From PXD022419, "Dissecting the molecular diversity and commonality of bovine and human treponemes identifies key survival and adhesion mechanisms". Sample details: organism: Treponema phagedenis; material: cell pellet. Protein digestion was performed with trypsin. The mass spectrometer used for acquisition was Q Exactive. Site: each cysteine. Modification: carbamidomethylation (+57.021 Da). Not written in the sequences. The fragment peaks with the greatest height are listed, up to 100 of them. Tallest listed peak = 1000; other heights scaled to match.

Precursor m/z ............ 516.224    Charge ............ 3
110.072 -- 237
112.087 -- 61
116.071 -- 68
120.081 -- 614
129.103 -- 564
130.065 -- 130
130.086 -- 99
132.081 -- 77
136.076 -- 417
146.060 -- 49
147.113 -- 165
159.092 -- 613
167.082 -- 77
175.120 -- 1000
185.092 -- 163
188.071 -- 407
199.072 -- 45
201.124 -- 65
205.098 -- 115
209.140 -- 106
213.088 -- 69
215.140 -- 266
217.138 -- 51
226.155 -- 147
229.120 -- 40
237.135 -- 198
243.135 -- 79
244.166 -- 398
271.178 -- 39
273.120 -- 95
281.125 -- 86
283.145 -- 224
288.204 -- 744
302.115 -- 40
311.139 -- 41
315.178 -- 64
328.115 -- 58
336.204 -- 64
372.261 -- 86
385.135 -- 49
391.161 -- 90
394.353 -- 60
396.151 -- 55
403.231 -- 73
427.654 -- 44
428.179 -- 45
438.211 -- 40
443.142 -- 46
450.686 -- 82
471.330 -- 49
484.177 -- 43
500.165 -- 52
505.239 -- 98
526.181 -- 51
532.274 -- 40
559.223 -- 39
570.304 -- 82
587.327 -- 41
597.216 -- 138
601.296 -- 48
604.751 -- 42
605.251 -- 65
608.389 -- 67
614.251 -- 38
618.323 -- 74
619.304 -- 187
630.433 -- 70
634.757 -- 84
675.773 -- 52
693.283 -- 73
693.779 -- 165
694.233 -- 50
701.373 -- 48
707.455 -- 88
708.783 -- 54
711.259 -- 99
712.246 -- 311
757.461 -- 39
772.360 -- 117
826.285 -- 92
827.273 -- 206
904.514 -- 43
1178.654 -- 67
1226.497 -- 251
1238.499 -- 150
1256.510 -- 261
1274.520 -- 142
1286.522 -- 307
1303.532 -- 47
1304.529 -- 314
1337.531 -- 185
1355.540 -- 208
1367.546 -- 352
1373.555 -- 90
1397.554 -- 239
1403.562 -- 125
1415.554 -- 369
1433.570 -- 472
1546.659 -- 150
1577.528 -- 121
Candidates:
  IESSSGLSESEIDR plus a calcium ion in place of two protons (+37.947 Da), site not determined (40%)
Observed mass: 1545.650 Da
Matched peaks: y1 = 175.120, y13 = 1433.570, y13-H2O = 1415.554, y12 = 1304.529, y12-H2O = 1286.522, a2 = 215.140, y5 = 619.304, p = 1546.659, y2-NH3 = 273.120, b2 = 243.135, y3 = 403.231, imm. R-NH3 = 112.087, y13-NH3 2+ = 708.783, y6-NH3 2+ = 385.135, y5-H2O = 601.296, y4 = 532.274